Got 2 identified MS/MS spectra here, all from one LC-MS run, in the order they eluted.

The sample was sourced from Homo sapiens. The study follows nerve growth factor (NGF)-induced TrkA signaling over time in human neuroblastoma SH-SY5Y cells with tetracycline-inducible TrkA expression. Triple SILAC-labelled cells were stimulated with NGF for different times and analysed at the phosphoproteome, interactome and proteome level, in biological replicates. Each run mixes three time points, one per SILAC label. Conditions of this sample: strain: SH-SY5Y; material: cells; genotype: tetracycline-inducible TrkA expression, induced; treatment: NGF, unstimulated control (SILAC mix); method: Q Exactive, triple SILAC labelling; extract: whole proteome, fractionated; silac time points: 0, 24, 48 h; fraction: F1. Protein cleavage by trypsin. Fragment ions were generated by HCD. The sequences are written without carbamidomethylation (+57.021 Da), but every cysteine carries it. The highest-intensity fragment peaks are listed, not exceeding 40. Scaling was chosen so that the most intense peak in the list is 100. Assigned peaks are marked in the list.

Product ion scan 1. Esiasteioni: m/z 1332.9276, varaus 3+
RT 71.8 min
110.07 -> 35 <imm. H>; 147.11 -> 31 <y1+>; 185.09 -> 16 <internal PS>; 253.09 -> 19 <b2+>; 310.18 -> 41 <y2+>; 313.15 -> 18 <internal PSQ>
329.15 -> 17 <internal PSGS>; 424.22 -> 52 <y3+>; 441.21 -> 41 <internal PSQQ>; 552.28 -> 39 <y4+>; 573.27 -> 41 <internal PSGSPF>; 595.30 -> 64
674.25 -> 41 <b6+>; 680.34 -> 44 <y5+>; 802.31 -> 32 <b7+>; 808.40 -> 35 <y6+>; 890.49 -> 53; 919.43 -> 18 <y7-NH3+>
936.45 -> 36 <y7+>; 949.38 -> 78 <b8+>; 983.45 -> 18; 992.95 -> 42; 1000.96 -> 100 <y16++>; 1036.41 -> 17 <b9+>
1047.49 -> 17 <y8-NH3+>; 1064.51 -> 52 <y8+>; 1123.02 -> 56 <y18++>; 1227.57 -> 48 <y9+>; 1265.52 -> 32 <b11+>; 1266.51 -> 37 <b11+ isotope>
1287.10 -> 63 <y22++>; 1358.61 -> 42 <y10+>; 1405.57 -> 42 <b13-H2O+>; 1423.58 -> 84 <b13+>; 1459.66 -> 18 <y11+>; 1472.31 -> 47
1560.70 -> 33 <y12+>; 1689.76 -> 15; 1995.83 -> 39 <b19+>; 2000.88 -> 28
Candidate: HDSYGNQFSTQGTPSGSPFPSQQTTMYQQQQQNYK picked at isotope +1 (confidence 0.90)

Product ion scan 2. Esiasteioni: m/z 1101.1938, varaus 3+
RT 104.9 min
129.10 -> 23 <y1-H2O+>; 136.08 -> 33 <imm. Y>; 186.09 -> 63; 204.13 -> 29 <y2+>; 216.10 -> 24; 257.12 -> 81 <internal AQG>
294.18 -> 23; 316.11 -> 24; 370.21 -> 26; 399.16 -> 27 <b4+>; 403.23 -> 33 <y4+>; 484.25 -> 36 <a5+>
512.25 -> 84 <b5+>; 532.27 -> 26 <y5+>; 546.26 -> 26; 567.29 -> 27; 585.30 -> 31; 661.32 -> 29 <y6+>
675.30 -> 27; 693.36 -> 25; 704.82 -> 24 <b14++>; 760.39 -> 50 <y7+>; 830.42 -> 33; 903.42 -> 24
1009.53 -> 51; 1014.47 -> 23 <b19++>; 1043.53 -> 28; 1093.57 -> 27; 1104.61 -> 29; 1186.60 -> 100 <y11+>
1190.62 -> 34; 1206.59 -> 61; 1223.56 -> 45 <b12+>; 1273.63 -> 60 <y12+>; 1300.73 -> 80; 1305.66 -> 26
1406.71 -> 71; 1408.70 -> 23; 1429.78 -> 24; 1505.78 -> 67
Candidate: SSSHLPANSQDVQGYITNQSPESIVEEAQGK picked at isotope +1 (confidence 0.90)
Looks chimeric with: VIM(+15.99)GEEVEPVGLMTGSGVVGVK, charge 2, m/z 1102.08; its peaks: 546.26 (b5+) | 675.30 (b6+) | 903.42 (b8+) | 1104.61 (y12+) | 1300.73 (y14+) | 1429.78 (y15+)